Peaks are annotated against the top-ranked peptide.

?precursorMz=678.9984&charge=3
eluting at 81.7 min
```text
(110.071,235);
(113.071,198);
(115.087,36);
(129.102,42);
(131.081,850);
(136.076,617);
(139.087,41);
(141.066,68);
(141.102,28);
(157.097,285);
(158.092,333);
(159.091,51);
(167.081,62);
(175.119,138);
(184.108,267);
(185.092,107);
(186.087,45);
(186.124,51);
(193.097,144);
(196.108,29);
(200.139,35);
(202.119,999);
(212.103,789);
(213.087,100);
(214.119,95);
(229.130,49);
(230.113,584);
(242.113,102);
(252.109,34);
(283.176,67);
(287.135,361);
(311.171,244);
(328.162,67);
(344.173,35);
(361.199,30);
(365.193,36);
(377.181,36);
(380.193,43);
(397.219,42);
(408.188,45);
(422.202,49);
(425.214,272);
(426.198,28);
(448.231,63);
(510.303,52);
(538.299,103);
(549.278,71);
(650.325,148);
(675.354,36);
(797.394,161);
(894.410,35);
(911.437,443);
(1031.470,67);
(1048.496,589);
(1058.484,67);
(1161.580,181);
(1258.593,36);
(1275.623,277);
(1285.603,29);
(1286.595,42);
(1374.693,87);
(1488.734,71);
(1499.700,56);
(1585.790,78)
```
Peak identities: y1 at 175.12, y2 at 361.20, y3 at 448.23, y4 at 549.28, y5 at 650.33, y6 at 797.39, y7 at 911.44, y8 at 1048.50, y9 at 1161.58, y10 at 1275.62, y11 at 1374.69, y12 at 1488.73, y13 at 1585.79, b2 at 230.11, b3 at 287.14, y1-NH3 at 158.09, y2-NH3 at 344.17, y7-NH3 at 894.41, y8-NH3 at 1031.47, y10-NH3 at 1258.59, b2-H2O at 212.10, a1 at 131.08, a2 at 202.12, internal NV-CO at 186.12, internal NV at 214.12, internal HN at 252.11, internal PNV at 311.17, internal NVN at 328.16, internal NIH at 365.19, internal PNVN at 425.21, internal PNVNI at 538.30, internal PNVNIH at 675.35, H immonium at 110.07, Y immonium at 136.08, W immonium at 159.09
Peptide candidates:
- [+57.0215]-TAGYPNVNIHNFTTSWR (more likely than not)
Measured neutral mass: 2033.973 Da

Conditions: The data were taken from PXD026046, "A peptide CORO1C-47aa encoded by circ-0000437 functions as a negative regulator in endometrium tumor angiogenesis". Organism of origin: Homo sapiens. Sample conditions: strain: Ishikawa; material: cells; treatment: anti-HA immunoprecipitation. Protease for the digest: trypsin. The measurements used LTQ Orbitrap Elite as the mass spectrometer and HCD for fragmentation.